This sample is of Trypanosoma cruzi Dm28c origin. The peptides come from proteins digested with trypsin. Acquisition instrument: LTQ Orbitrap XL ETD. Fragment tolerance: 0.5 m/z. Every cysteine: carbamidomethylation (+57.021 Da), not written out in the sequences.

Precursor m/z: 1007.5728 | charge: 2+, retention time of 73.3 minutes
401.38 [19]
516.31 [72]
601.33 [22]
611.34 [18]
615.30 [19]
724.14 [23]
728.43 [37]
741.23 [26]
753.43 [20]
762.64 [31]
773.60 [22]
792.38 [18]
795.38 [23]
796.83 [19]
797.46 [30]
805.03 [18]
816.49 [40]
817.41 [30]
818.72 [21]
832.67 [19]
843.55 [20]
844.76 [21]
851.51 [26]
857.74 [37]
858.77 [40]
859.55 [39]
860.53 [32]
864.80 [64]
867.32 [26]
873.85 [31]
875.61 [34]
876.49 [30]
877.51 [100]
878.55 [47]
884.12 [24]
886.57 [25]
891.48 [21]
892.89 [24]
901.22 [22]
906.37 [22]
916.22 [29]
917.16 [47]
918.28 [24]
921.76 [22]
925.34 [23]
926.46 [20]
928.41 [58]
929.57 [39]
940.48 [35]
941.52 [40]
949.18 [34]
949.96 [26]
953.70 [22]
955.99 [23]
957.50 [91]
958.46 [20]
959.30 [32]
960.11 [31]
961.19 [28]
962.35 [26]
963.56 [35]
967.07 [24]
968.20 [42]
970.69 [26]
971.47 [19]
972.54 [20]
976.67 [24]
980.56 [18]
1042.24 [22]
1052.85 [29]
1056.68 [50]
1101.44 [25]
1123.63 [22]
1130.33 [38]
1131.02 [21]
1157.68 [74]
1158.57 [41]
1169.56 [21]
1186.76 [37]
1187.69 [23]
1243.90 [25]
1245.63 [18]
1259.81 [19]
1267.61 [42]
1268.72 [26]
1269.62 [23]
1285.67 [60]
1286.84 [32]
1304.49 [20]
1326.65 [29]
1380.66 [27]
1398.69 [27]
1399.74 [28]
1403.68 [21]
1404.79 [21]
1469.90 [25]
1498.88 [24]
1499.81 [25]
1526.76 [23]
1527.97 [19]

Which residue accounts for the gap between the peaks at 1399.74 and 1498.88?
That is a gap of 99.14, so it matches valine (V) (residue mass 99.07).

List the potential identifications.
VFQLGALQTQAELVDILR (secure)

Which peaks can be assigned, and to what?
y3 401.38; y4 516.31; y5 615.30; y6 728.43; y8 928.41; y9 1056.68; y10 1157.68; y11 1285.67; y12 1398.69; y13 1469.90; y14 1526.76; b13 1399.74; b14 1498.88; y7 or b8 857.74; y8 iso1 929.57; y10 iso1 1158.57; y11 iso1 1286.84; b14 iso1 1499.81